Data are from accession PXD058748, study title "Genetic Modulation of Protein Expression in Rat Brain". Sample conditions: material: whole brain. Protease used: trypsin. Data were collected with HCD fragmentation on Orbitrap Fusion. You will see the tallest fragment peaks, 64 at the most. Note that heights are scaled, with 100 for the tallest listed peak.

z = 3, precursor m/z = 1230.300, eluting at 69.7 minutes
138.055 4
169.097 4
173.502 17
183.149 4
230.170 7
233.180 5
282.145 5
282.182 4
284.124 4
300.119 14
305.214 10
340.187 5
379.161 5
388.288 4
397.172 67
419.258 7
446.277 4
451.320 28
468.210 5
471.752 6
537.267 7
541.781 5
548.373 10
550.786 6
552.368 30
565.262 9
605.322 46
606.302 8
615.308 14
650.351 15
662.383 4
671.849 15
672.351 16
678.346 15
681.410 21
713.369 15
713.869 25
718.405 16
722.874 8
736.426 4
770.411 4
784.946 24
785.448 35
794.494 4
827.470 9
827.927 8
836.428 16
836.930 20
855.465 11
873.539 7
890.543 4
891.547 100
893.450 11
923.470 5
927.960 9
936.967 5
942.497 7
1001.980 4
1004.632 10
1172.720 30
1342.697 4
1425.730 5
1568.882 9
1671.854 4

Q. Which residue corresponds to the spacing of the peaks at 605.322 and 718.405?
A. Observed 113.083, residue mass 113.084, matched to leucine or isoleucine (L/I).

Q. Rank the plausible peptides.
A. {"(tmtpro)-NADLHSGTELTLDNSM(ox)TPPSDPALPLETK(tmtpro)": "99%"}

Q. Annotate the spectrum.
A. int(PA) at 169.097; int(PPS) at 282.145; int(PAL) at 282.182; int(DPA) at 284.124; int(PSD) at 300.119; cleaved tag at 305.214; int(PLE) at 340.187; int(PPSD) at 397.172; b1 at 419.258; y5(2+) at 446.277; y1 at 451.320; int(PSDPA) at 468.210; b6(2+) at 471.752; b8-18(2+) at 541.781; b8(2+) at 550.786; y2 at 552.368; int(PPSDPA) at 565.262; b3 at 605.322; b9-18(2+) at 606.302; b9(2+) at 615.308; b10(2+) at 671.849; b10(2+) 13C at 672.351; y3 at 681.410; b11-18(2+) at 713.369; b4 at 718.405; y11(2+) at 736.426; y12(2+) at 784.946; y12(2+) 13C at 785.448; y4 at 794.494; a5 at 827.470; b13(2+) at 836.428; b13(2+) 13C at 836.930; b5 at 855.465; y5-18 at 873.539; y5 at 891.547; b14(2+) at 893.450; b15-18(2+) at 927.960; b15(2+) at 936.967; b6 at 942.497; b16-17(2+) at 1001.980; y6 at 1004.632; y8 at 1172.720; b10 at 1342.697; b11-18 at 1425.730; y12 at 1568.882; b13 at 1671.854

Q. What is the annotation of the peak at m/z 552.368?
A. mz=552.368; ion=y2; description=the last 2 residues (TK), charge 1+

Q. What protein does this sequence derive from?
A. Microtubule-associated protein 4 (Map4, Q5M7W5), residues 530 to 558.

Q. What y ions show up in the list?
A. y1, y2, y3, y4, y5, y6, y8, y11 and y12.